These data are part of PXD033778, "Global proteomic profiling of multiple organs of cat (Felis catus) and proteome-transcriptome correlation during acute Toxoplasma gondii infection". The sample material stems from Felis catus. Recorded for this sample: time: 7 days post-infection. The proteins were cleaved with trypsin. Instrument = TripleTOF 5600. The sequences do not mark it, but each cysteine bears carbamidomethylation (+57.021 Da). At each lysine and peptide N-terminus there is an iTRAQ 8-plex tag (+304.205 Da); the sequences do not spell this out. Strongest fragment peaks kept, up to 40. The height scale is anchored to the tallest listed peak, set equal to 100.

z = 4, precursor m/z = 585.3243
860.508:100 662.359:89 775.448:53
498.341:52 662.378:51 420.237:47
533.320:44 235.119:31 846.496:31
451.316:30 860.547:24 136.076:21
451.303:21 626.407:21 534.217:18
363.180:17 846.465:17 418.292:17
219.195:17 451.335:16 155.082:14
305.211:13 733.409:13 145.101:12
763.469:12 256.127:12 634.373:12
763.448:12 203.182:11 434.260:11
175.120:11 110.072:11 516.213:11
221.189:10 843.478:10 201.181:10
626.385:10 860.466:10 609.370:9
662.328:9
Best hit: DLELAVPGTYDPHQPIIR
Est. probability: 99%
Formula: C99[13C]7H168N27[15N]O31 | Monoisotopic mass: 2337.2636 Da | Intensity explained: 65% | Bond coverage: 10 of 17 | Species: Felis catus | Neutral mass: 2337.268 Da
Fragment annotation:
860.508:100[y7] 662.359:89[b3] 775.448:53[b4]
498.341:52[y4] 662.378:51[none] 420.237:47[b1]
533.320:44[b2] 235.119:31[PH internal] 846.496:31[b5]
451.316:30[none] 860.547:24[none] 136.076:21[Imm-Y]
451.303:21[none] 626.407:21[y5] 534.217:18[PGTYD internal]
363.180:17[none] 846.465:17[none] 418.292:17[none]
219.195:17[none] 451.335:16[none] 155.082:14[PG internal]
305.211:13[tag ion] 733.409:13[none] 145.101:12[none]
763.469:12[none] 256.127:12[PGT internal] 634.373:12[a3]
763.448:12[y6] 203.182:11[none] 434.260:11[none]
175.120:11[y1] 110.072:11[Imm-H] 516.213:11[none]
221.189:10[none] 843.478:10[y7-NH3] 201.181:10[none]
626.385:10[none] 860.466:10[none] 609.370:9[y5-NH3]
662.328:9[none]